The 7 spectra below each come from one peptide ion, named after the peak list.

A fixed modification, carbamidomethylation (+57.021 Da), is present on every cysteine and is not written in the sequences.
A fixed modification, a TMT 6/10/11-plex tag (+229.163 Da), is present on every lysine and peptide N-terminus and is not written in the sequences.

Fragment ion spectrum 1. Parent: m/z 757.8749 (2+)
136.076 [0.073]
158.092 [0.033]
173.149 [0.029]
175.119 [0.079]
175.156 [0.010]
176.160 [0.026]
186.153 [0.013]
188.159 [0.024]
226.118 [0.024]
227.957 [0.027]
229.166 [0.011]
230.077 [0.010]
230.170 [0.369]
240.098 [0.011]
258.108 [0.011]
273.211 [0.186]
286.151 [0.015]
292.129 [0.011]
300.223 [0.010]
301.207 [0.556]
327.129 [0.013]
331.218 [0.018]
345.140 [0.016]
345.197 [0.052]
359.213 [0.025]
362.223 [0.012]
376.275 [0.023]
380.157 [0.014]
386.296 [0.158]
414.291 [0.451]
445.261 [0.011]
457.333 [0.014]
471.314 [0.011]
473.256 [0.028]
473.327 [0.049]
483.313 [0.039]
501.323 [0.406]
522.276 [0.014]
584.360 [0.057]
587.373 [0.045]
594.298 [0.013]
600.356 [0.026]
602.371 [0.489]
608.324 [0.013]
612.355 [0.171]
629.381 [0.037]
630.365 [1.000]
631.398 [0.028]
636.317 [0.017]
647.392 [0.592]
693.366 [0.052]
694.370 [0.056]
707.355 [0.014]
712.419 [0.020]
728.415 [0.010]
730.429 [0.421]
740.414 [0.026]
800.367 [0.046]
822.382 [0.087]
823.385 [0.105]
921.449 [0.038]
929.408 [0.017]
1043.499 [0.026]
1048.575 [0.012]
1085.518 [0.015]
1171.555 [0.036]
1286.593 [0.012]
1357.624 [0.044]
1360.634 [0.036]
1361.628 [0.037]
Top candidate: DQYADVYQQR
P(correct): 0.90
Interpreted peaks: 230.170 cleaved tag | 822.382 b5 | 175.119 y1 | 136.076 imm. Y | 693.366 y5 | 345.197 b1 | 921.449 b6 | 158.092 y1-NH3 | 473.256 b2 | 636.317 b3 | 286.151 y2-NH3 | 707.355 b4 | 608.324 a3 | 594.298 y4 | 445.261 a2

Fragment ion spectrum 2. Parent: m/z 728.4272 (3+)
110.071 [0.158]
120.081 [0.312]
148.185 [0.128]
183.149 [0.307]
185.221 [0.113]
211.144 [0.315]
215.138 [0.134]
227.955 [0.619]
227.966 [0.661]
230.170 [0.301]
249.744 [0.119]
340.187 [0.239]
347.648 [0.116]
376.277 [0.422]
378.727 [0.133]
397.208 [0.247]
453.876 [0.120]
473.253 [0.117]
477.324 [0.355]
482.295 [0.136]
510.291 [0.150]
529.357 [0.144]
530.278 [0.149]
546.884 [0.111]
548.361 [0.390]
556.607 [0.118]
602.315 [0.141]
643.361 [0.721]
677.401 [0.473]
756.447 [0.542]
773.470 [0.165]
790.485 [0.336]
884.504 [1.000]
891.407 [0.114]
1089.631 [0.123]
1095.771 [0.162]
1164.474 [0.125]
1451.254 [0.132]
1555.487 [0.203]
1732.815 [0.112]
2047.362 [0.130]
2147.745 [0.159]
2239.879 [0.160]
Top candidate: NEGLLQPLEGLIEATK
P(correct): 0.99
Interpreted peaks: 884.504 b6 | 643.361 b4 | 756.447 b5 | 677.401 y4 | 376.277 y1 | 548.361 y3 | 477.324 y2 | 790.485 y5 | 211.144 int. PL | 183.149 int. PL-CO | 230.170 cleaved tag | 397.208 int. PLEG | 340.187 int. PLE | 773.470 y5-NH3 | 510.291 int. PLEGL | 530.278 b3 | 1089.631 y8 | 473.253 b2

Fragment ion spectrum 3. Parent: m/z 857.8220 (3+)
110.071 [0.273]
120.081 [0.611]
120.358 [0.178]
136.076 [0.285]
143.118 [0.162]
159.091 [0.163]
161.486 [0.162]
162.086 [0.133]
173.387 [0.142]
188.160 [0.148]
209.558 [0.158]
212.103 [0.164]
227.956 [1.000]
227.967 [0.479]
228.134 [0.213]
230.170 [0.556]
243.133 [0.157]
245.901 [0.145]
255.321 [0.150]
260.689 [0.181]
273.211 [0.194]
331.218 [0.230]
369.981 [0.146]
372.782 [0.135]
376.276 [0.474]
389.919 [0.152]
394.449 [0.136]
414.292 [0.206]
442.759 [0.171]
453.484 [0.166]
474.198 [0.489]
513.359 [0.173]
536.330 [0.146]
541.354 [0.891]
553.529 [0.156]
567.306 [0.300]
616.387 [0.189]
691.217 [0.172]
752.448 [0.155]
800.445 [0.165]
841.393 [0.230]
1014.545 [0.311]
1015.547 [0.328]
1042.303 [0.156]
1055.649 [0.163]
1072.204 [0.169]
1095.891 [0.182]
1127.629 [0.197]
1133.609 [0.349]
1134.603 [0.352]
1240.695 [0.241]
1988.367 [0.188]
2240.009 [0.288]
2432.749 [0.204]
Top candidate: TPIPNFDLLVVPPFESEAK
P(correct): 0.90
Interpreted peaks: 541.354 b3 | 120.081 imm. F | 230.170 cleaved tag | 474.198 int. PNFD | 376.276 y1 | 1134.603 y8 isotope | 1133.609 y8 | 1015.547 b7 isotope | 1014.545 b7 | 567.306 y8 2+ | 331.218 b1 | 1127.629 b8 | 513.359 a3 | 752.448 b5

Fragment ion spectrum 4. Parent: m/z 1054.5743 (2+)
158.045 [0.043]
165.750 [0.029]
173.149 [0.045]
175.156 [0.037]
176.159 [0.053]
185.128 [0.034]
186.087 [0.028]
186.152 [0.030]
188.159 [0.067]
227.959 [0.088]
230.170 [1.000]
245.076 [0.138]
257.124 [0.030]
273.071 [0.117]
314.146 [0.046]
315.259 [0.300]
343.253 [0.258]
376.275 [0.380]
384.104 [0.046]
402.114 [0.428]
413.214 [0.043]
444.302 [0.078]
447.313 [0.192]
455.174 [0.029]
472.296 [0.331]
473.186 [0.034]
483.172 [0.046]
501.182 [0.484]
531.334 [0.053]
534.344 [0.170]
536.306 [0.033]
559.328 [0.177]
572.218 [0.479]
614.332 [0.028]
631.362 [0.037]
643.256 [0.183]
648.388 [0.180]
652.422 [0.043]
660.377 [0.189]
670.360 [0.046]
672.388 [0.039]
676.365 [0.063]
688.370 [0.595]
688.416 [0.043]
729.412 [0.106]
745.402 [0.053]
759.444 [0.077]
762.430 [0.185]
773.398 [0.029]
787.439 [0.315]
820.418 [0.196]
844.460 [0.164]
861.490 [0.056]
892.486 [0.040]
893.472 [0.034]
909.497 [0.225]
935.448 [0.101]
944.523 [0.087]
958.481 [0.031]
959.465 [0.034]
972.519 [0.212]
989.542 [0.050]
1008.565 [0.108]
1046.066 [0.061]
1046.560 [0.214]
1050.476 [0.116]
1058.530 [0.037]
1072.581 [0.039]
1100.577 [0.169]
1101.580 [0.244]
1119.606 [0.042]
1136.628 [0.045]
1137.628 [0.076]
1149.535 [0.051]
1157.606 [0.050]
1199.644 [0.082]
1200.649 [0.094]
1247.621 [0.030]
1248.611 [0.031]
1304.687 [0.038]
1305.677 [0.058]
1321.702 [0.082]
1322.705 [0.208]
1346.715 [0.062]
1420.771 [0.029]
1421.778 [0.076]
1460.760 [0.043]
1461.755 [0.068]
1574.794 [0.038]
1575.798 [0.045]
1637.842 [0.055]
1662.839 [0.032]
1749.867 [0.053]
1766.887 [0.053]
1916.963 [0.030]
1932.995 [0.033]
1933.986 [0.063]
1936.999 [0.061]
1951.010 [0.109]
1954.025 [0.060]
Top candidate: IESEVGQQVFNNSAK
P(correct): 0.99
Interpreted peaks: 230.170 cleaved tag | 688.370 b4 | 376.275 y1 | 472.296 b2 | 787.439 b5 | 315.259 a1 | 343.253 b1 | 909.497 y6 | 972.519 b7 | 447.313 y2 | 660.377 a4 | 762.430 y5 | 648.388 y4 | 559.328 b3 | 534.344 y3 | 1100.577 b8 | 844.460 b6 | 1008.565 y7 | 1200.649 b9 isotope | 944.523 a7 | 1199.644 b9 | 1321.702 y10 | 444.302 a2 | 759.444 a5 | 1461.755 b11 isotope | 1346.715 b10 | 1046.066 parent-NH3 2+ | 531.334 a3 | 745.402 y5-NH3 | 314.146 int. GQQ | 670.360 b4-H2O | 1136.628 y8 | 1575.798 b12 isotope | 413.214 int. VGQQ | 1460.760 b11 | 1119.606 y8-NH3 | 1072.581 a8 | 1574.794 b12 | 1304.687 y10-NH3 | 631.362 y4-NH3 | 257.124 int. QQ | 1420.771 y11 | 186.087 int. GQ

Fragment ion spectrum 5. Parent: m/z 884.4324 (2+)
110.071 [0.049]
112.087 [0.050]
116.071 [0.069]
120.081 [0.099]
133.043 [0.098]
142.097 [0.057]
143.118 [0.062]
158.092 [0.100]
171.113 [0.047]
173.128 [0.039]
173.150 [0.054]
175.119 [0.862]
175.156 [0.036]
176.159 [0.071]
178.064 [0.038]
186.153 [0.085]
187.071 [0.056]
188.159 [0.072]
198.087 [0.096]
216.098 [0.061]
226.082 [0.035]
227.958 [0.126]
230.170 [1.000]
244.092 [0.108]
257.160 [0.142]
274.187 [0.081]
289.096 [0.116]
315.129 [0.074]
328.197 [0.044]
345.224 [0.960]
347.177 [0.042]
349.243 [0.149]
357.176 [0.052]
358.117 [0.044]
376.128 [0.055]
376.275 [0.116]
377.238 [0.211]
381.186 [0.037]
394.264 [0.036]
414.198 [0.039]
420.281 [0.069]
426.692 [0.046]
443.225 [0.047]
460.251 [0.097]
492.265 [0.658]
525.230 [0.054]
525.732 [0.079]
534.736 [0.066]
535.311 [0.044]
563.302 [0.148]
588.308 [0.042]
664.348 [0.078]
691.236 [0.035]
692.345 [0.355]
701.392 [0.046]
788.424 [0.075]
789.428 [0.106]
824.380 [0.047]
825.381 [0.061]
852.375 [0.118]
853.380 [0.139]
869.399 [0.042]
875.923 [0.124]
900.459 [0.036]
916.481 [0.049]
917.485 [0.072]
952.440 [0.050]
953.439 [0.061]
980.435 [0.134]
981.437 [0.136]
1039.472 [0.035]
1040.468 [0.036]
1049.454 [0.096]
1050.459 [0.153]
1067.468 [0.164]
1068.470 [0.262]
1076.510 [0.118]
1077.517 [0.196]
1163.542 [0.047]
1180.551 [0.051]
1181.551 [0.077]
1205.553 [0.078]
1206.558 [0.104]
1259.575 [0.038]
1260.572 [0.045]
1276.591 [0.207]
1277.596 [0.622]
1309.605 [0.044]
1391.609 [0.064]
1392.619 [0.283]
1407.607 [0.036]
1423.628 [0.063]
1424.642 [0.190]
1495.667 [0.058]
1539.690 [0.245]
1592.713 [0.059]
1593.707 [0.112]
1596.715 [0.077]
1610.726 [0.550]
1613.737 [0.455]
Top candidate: FDAECQSLQDAVR
P(correct): 0.99
Interpreted peaks: 230.170 cleaved tag | 345.224 y3 | 175.119 y1 | 492.265 b2 | 692.345 b4 | 377.238 b1 | 1276.591 y11 | 1067.468 b7 | 349.243 a1 | 563.302 b3 | 257.160 y2-NH3 | 981.437 b6 isotope | 980.435 b6 | 875.923 parent-NH3 2+ | 1076.510 y9 | 852.375 b5 | 289.096 int. CQ | 244.092 int. QD | 1206.558 y10 isotope | 158.092 y1-NH3 | 120.081 imm. F | 133.043 imm. C(cam) | 460.251 y4 | 198.087 int. QS-H2O | 1049.454 b7-H2O | 274.187 y2 | 1205.553 y10 | 664.348 a4 | 788.424 y7 | 315.129 int. QDA | 1391.609 y12 | 1423.628 b10 | 143.118 int. AV-CO | 216.098 int. QS | 187.071 int. DA | 376.128 int. CQS | 357.176 int. LQD | 1180.551 b8 | 112.087 imm. R-NH3 | 952.440 a6 | 916.481 y8 | 824.380 a5 | 443.225 y4-NH3 | 171.113 int. AV | 701.392 y6 | 1260.572 y11-NH3 isotope | 535.311 a3 | 328.197 y3-NH3 | 358.117 int. CQS-H2O | 588.308 y5 | 414.198 int. QDAV | 1259.575 y11-NH3 | 1040.468 a7 isotope | 1039.472 a7

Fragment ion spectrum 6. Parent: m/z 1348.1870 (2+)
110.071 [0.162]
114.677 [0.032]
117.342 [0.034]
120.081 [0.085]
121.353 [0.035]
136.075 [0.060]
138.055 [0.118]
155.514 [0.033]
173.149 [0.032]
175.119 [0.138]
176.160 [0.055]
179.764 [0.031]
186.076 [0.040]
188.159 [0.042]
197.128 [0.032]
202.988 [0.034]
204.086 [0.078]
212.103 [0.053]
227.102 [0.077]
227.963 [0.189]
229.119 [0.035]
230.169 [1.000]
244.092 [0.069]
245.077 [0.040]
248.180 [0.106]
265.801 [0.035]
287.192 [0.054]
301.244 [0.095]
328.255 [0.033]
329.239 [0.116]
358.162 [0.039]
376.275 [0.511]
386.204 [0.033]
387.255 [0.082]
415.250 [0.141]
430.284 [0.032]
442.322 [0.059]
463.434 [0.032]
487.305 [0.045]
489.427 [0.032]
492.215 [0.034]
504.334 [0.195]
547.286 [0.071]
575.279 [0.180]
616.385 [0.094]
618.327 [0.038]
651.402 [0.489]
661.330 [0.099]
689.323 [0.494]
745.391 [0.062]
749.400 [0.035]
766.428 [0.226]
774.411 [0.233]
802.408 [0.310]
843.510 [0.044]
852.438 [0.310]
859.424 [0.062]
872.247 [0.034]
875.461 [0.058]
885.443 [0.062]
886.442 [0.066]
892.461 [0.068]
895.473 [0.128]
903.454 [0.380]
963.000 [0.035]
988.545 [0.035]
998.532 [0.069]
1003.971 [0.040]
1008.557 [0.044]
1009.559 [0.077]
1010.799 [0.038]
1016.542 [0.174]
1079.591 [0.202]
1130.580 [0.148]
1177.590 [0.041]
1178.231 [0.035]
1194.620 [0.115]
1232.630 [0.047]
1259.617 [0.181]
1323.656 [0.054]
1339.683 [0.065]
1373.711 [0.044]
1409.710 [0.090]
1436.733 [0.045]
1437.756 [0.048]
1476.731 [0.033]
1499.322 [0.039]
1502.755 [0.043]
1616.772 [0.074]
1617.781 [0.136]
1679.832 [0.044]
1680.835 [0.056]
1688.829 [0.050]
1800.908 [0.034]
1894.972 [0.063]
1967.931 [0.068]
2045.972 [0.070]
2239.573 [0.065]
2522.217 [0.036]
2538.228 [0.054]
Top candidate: GQCNLTINELEDALEDFQK
P(correct): 0.99
Interpreted peaks: 230.169 cleaved tag | 376.275 y1 | 689.323 b4 | 651.402 y3 | 903.454 b6 | 802.408 b5 | 774.411 a5 | 766.428 y4 | 1079.591 y7 | 504.334 y2 | 1259.617 b9 | 575.279 b3 | 1016.542 b7 | 1130.580 b8 | 415.250 b2 | 1617.781 b12 isotope | 895.473 y5 | 1194.620 y8 | 661.330 a4 | 120.081 imm. F | 387.255 a2 | 1616.772 b12 | 547.286 a3 | 998.532 b7-H2O | 244.092 int. NE | 886.442 b6-H2O isotope | 1339.683 parent-NH3 2+ | 885.443 b6-H2O | 875.461 a6 | 1680.835 y12 isotope | 1323.656 y9 | 287.192 b1 | 1436.733 y10 | 487.305 y2-NH3 | 1679.832 y12 | 1008.557 y6 | 1177.590 y8-NH3 | 245.077 int. ED | 358.162 int. LED | 749.400 y4-NH3 | 988.545 a7 | 1800.908 b14

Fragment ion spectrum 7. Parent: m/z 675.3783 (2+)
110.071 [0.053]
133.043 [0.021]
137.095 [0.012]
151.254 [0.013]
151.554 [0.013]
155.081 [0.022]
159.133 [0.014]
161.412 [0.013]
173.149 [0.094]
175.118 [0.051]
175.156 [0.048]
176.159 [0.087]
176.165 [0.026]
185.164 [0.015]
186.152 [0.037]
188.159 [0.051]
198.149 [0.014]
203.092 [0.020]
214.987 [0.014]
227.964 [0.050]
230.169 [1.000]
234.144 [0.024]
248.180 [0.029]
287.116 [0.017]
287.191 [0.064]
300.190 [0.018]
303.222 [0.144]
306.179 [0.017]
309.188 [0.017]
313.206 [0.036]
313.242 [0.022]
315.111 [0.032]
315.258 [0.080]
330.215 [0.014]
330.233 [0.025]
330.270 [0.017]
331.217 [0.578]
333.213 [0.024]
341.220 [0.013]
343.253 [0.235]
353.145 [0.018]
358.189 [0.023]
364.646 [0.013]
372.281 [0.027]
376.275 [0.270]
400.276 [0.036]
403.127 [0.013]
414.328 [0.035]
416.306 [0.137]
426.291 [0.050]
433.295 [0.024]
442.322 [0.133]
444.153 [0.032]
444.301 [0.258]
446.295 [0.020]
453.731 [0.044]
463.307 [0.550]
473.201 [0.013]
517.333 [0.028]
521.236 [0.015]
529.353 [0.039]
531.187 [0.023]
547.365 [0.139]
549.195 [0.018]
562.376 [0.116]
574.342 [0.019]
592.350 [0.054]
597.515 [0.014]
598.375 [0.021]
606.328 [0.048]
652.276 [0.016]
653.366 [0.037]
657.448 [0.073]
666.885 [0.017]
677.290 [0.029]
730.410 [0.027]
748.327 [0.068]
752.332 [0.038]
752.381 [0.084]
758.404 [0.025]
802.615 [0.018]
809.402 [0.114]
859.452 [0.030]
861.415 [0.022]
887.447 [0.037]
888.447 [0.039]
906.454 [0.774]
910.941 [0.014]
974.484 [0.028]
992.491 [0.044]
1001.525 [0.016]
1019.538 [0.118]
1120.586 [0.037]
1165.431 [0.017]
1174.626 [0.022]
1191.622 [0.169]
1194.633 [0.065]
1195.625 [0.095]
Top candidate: TLPGCESK
P(correct): 0.99
Interpreted peaks: 230.169 cleaved tag | 906.454 y6 | 331.217 b1 | 463.307 y2 | 376.275 y1 | 444.301 b2 | 303.222 a1 | 416.306 a2 | 1019.538 y7 | 809.402 y5 | 752.381 y4 | 592.350 y3 | 426.291 b2-H2O | 453.731 y6 2+ | 888.447 y6-H2O | 887.447 b6 | 315.111 int. PGC | 444.153 int. PGCE | 859.452 a6 | 974.484 b7 | 730.410 a5 | 758.404 b5 | 531.187 int. PGCES | 155.081 int. PG | 133.043 imm. C(cam) | 598.375 b4 | 574.342 y3-H2O | 1001.525 y7-H2O

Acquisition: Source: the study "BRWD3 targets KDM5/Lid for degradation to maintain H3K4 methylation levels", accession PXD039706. Sample from Drosophila melanogaster. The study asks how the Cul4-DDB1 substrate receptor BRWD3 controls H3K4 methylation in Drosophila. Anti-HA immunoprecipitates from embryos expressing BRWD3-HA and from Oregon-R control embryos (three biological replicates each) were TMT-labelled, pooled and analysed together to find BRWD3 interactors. 18-24 h embryos lysed in NP40 buffer; anti-HA magnetic bead IP; methanol/chloroform precipitation, trypsin digestion, TMT10plex labelling, pooled; MudPIT (C18/SCX) nanoLC-MS/MS with data-dependent HCD on Orbitrap. Sample details: material: embryos; time: 18-24 h after egg laying; extract: anti-HA immunoprecipitation; mixed conditions: BRWD3-HA IP and Oregon-R control IP, 3 replicates each. Proteins were cut into peptides with trypsin. Instrument = Orbitrap Fusion; fragmentation = HCD.